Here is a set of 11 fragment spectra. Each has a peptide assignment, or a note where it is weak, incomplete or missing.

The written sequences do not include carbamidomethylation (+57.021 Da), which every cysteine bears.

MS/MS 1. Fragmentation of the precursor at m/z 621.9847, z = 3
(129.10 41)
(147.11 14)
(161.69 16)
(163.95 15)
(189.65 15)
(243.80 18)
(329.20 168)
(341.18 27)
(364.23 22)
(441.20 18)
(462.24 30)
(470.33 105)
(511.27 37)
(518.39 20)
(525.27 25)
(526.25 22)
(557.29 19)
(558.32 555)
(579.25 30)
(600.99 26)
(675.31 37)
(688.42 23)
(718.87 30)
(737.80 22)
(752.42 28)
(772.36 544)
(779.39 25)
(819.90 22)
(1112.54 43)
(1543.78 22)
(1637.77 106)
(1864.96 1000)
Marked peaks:
mz,ion
329.20,y3 +GPR
675.31,y7
772.36,y8 +P
1112.54,y11 +PDK
1637.77,y15
364.23,b3 +LLH
511.27,b4 +M[+15.9949]
752.42,b6 +LQ
688.42,b6-64
341.18,internal-PDK
526.25,internal-HM[+15.9949]LQ
Proposed peptides: {"LLHM[+15.9949]LQPDKPGSSN[+0.9840]GPR": "85%", "anything else": "15%"}
Explained intensity: 34%
Backbone bonds with an ion: 7 of 16
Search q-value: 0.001

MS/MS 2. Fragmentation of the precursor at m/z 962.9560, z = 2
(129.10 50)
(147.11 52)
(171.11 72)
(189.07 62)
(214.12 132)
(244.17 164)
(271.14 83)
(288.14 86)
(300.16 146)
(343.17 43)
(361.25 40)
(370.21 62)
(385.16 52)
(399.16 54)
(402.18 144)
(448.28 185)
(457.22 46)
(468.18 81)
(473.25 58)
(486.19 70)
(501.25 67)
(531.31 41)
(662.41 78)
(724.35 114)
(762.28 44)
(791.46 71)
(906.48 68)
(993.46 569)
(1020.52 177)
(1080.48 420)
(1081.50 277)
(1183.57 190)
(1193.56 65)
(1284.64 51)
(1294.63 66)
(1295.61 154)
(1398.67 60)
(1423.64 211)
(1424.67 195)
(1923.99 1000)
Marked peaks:
mz,ion
147.11,y1 +K
244.17,y2 +P
724.35,y6
993.46,y9 +PGD
1080.48,y10 +S
1193.56,y11 +I
1294.63,y12 +T
1423.64,y13 +E
189.07,b2 +MG
288.14,b3 +V
402.18,b4 +N
501.25,b5 +V
129.10,y1-18
385.16,b4-17
473.25,a5
271.14,internal-GVN
370.21,internal-GVNV
399.16,internal-PGDE
Proposed peptides: {"MGVNVETISPGDESTYPK picked at isotope +1": "99%"}
Explained intensity: 43%
Backbone bonds with an ion: 11 of 17
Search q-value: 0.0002

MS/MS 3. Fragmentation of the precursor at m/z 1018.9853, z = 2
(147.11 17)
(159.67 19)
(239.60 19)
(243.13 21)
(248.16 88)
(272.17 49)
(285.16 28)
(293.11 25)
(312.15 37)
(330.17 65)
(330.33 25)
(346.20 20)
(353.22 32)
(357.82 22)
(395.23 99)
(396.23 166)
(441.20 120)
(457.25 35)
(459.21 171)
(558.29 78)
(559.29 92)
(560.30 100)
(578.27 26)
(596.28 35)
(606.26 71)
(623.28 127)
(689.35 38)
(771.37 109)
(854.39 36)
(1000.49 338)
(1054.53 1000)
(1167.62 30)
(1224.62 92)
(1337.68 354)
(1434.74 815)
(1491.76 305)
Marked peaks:
mz,ion
272.17,y2 +PR
457.25,y4 +NA
771.37,y7 +NAE
1054.53,y10 +P[+15.9949]GI
1167.62,y11 +L
1224.62,y12 +G
1337.68,y13 +P[+15.9949]
1434.74,y14 +P
1491.76,y15 +G
285.16,internal-GIN
Proposed peptides: {"GSTGDQGPP[+15.9949]GLP[+15.9949]GINAENAPR": "40%", "anything else": "60%"}

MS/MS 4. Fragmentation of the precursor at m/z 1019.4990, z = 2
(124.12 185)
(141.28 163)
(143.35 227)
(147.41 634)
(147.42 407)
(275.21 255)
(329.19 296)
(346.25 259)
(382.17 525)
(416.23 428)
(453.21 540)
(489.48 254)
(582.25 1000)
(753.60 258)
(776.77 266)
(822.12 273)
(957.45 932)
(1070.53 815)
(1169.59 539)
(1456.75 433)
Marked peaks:
mz,ion
329.19,y3 +PGR
416.23,y4 +S
957.45,y8
1070.53,y9 +L
1169.59,y10 +V
1456.75,y13 +SSL
382.17,b4
453.21,b5 +A
582.25,b6 +E
Proposed peptides: {"VN[-17.0265]GQAESSLVLSQYYSPGR": "30%", "VNGQ[-17.0265]AESSLVLSQYYSPGR": "5%", "anything else": "65%"}

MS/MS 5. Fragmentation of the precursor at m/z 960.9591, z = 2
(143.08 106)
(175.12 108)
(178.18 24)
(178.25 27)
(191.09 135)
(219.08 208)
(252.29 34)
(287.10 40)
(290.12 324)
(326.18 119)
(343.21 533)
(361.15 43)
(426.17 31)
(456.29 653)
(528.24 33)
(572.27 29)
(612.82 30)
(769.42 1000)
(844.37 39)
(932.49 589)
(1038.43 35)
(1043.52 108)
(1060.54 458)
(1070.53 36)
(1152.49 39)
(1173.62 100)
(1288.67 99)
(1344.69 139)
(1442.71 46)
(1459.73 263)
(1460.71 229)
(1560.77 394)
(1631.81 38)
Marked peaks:
mz,ion
175.12,y1 +R
343.21,y3 +PA
456.29,y4 +I
769.42,y7 +PTD
932.49,y8 +Y
1060.54,y9 +Q
1173.62,y10 +I
1344.69,y12 +GN
1459.73,y13 +N[+0.9840]
1560.77,y14 +T
1631.81,y15 +A
219.08,b2 +SM
290.12,b3 +A
361.15,b4 +A
1152.49,b11
326.18,y3-17
1043.52,y9-17
191.09,a2
143.08,internal-AA
Proposed peptides: {"SMAATN[+0.9840]GNIQYPTDIPAR": "98%"}
Explained intensity: 88%
Backbone bonds with an ion: 12 of 17
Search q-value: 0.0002

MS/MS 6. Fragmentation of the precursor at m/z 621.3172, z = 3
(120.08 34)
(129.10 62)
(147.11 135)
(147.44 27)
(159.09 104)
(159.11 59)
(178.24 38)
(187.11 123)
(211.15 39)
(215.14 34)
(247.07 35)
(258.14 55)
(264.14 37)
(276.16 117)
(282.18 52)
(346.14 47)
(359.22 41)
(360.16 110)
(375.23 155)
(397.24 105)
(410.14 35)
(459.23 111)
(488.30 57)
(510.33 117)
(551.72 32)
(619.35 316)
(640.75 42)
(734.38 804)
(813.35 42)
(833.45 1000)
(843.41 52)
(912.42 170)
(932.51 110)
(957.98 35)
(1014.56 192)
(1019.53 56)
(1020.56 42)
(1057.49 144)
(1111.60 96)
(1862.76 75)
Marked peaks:
mz,ion
147.11,y1 +K
276.16,y2 +E
375.23,y3 +V
488.30,y4 +L
619.35,y5 +M
734.38,y6 +D
833.45,y7 +V
932.51,y8 +V
1019.53,y9 +S
187.11,b2 +VS
843.41,b8
129.10,y1-18
258.14,y2-18
282.18,b3-18
912.42,b9-18
159.11,a2
247.07,internal-DM
346.14,internal-VDM
360.16,internal-DML
459.23,internal-VDML
159.09,W immonium
Proposed peptides: {"VSLWNN[+0.9840]GASVVDMLVEK": "75%", "VSLWN[+0.9840]NGASVVDMLVEK": "15%"}

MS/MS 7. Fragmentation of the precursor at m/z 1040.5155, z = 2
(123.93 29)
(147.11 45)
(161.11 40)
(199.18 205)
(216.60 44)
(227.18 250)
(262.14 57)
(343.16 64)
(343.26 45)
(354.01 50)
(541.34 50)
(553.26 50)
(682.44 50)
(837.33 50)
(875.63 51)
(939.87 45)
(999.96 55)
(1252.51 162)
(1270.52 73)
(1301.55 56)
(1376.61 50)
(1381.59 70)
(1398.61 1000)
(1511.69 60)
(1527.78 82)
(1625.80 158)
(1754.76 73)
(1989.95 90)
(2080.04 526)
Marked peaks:
mz,ion
147.11,y1 +K
262.14,y2 +D
553.26,y4 +YQ
837.33,y6 +FD[+21.9819]
1301.55,y10
1398.61,y11 +P
1511.69,y12 +L
1754.76,y14 +EN
227.18,b2 +IL
1527.78,b13
1381.59,y11-17
199.18,a2
343.16,internal-VEN
Proposed peptides: {"ILVENLPSTYLFDYQDK with a sodium ion in place of a proton (+21.982 Da); the site is not settled": "90%"}

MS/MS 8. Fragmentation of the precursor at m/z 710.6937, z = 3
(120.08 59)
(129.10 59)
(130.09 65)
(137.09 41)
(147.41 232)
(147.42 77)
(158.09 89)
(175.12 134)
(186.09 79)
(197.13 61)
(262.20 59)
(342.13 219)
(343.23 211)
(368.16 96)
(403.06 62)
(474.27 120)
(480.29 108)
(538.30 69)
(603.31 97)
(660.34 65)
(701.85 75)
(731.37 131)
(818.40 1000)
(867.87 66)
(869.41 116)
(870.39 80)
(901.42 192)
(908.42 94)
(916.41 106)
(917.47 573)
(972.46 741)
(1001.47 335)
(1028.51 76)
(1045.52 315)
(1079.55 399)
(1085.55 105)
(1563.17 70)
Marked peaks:
mz,ion
175.12,y1 +R
474.27,y4 +ALD
603.31,y5 +E
731.37,y6 +Q
818.40,y7 +S
917.47,y8 +V
1045.52,y9 +Q
901.42,b8
972.46,b9 +A
1085.55,b10 +I
158.09,y1-17
1028.51,y9-17
Proposed peptides: {"KVTVDNEN[+0.9840]AIQVSQEALDR": "55%", "KVTVDN[+0.9840]ENAIQVSQEALDR": "35%"}

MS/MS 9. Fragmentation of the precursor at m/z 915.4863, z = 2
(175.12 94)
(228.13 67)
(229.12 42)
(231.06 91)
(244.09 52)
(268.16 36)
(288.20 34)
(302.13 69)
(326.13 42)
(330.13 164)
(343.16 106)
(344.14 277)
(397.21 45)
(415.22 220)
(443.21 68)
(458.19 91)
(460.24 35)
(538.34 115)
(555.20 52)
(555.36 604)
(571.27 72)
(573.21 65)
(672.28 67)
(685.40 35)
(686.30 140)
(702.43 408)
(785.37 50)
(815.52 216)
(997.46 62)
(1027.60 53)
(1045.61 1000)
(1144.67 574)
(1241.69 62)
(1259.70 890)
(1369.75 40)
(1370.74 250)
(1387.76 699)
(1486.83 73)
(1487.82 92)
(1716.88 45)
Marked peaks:
mz,ion
175.12,y1 +R
288.20,y2 +L
555.36,y5 +PGL
702.43,y6 +F
815.52,y7 +L
1045.61,y9 +ET
1144.67,y10 +V
1259.70,y11 +D
1387.76,y12 +Q
1486.83,y13 +V
1716.88,y15 +N[+0.9840]D
229.12,b2 +LN[+0.9840]
344.14,b3 +D
443.21,b4 +V
571.27,b5 +Q
686.30,b6 +D
785.37,b7 +V
538.34,y5-17
685.40,y6-17
1027.60,y9-18
1241.69,y11-18
1369.75,y12-18
1370.74,y12-17
326.13,b3-18
997.46,b9-18
415.22,a4
228.13,internal-VQ
231.06,internal-N[+0.9840]D
244.09,internal-QD
268.16,internal-PGL
330.13,internal-N[+0.9840]DV
343.16,internal-DVQ
458.19,internal-N[+0.9840]DVQ
Proposed peptides: {"LN[+0.9840]DVQDVETLFPGLLR": "98%"}
Explained intensity: 94%
Backbone bonds with an ion: 12 of 15
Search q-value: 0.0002

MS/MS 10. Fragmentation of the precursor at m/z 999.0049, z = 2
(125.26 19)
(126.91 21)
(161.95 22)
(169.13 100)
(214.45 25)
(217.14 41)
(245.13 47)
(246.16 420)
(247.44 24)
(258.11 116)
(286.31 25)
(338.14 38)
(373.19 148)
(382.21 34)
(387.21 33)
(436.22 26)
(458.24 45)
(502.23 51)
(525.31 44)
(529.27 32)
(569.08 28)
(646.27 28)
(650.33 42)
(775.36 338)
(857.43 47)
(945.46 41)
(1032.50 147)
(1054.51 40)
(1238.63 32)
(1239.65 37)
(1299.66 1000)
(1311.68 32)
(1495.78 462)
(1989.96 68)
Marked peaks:
mz,ion
246.16,y2 +AR
775.36,y7
945.46,y9 +AV
1032.50,y10 +S
1299.66,y13 +PGI
650.33,y13^2
1495.78,y15 +PV
245.13,b2 +LM
373.19,b3 +Q
502.23,b4 +E
217.14,a2
258.11,internal-QE
Proposed peptides: {"LMQEPVPGISAVPSETN[+0.9840]AR": "90%"}
Explained intensity: 78%
Backbone bonds with an ion: 8 of 18
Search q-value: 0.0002

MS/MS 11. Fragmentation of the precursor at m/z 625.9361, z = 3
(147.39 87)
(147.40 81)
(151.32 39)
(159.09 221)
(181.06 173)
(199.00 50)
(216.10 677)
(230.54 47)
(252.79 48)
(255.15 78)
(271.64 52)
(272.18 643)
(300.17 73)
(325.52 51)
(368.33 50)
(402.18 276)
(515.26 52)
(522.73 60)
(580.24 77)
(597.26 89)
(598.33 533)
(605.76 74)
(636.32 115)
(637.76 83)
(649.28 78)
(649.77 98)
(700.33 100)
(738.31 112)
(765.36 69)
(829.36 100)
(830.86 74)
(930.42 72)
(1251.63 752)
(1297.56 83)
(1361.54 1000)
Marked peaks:
mz,ion
272.18,y2 +PR
700.33,y6
829.36,y7 +E
930.42,y8 +T
522.73,y9^2 +N
580.24,y10^2 +D
637.76,y11^2 +N[+0.9840]
1361.54,y12 +S
830.86,y14^2 +WI
216.10,b2 +SQ
402.18,b3 +W
515.26,b4 +I
255.15,y2-17
636.32,y6-64
300.17,internal-WI
159.09,W immonium
Proposed peptides: {"SQWISN[+0.9840]DNTEGSHM[+15.9949]PR": "90%"}
Explained intensity: 59%
Backbone bonds with an ion: 10 of 15
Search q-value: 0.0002

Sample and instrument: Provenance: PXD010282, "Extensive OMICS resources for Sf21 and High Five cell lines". Species listed for the study: Spodoptera frugiperda and Trichoplusia ni. The peptides come from proteins digested with trypsin. Charge deconvolution was applied to those fragments whose charge was readable.